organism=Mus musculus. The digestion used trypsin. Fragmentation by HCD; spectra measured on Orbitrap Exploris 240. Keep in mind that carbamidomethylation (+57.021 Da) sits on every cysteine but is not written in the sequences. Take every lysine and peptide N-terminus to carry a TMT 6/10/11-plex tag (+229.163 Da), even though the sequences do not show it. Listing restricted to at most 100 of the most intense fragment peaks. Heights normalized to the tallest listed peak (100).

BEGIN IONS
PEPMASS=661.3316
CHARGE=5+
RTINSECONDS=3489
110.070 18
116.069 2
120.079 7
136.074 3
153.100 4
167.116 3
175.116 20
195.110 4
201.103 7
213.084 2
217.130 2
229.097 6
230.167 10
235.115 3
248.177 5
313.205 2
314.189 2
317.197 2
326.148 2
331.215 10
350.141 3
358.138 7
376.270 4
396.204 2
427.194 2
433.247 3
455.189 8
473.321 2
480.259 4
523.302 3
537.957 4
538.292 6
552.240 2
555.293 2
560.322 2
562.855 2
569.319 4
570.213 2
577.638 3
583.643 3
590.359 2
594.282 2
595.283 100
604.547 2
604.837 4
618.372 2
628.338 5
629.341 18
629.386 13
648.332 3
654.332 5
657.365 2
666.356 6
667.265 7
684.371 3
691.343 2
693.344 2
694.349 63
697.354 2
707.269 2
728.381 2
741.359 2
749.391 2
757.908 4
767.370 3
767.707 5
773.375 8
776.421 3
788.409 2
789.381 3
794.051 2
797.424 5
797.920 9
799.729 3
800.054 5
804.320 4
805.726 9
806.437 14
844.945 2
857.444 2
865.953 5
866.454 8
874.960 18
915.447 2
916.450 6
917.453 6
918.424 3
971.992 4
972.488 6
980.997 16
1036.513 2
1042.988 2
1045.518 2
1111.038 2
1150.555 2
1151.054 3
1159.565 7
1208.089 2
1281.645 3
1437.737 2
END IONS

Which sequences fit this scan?
SYDVPPPPMEPDHPFYSNISKDRR [confident, 99%]

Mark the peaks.
110.070: H immonium
120.079: F immonium
136.074: Y immonium
167.116: int(PP-CO)
175.116: y1
195.110: int(PP)
201.103: int(PM-CO)
213.084: int(PD)
229.097: int(PM)
230.167: intact tag
235.115: int(HP)
313.205: y2-H2O
314.189: y2-NH3
317.197: b1
326.148: int(PPM)
331.215: y2
350.141: int(PDH)
358.138: int(PME)
455.189: int(PPME)
480.259: b2
537.957: y11 3+
538.292: y11 3+ isotope
552.240: int(PPPME)
570.213: int(PMEPD)
583.643: y12 3+
595.283: b3
629.386: int(KDR)
654.332: y14 3+
666.356: a4
667.265: int(PPMEPD)
684.371: y9 2+
694.349: b4
697.354: y15 3+
707.269: int(PMEPDH)
749.391: y10-NH3 2+
757.908: y10 2+
773.375: y17 3+
797.424: y11-H2O 2+
797.920: y11-NH3 2+
805.726: y18 3+
806.437: y11 2+
865.953: y12-H2O 2+
866.454: y12-NH3 2+
874.960: y12 2+
971.992: y14-H2O 2+
972.488: y14-NH3 2+
980.997: y14 2+
1036.513: y15-H2O 2+
1045.518: y15 2+
1111.038: y16 2+
1150.555: y17-H2O 2+
1151.054: y17-NH3 2+
1159.565: y17 2+
1208.089: y18 2+

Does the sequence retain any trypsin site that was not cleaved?
Number missed: 2, directly after K21 and R23.

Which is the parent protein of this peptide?
Phosphoglycerate mutase 1 (Pgam1, Q9DBJ1), residues 118 to 141.

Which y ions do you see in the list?
y1, y2, y9, y10, y11, y12, y14, y15, y16, y17 and y18.